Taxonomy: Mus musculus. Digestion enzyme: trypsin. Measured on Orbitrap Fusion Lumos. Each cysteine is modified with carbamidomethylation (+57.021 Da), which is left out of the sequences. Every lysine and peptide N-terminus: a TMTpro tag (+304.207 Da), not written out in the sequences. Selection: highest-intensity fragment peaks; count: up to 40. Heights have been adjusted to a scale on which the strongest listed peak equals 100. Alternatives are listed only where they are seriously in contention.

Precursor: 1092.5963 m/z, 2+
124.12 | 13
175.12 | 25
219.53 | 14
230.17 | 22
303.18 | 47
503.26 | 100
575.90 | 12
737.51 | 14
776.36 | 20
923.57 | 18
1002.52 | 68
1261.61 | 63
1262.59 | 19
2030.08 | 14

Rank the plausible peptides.
1. KADGSDLISADAEQR (firm)

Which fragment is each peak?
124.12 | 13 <unknown>
175.12 | 25 <y1>
219.53 | 14 <unknown>
230.17 | 22 <unknown>
303.18 | 47 <y2>
503.26 | 100 <y4>
575.90 | 12 <unknown>
737.51 | 14 <b1>
776.36 | 20 <y7>
923.57 | 18 <b3>
1002.52 | 68 <y9>
1261.61 | 63 <y12>
1262.59 | 19 <unknown>
2030.08 | 14 <unknown>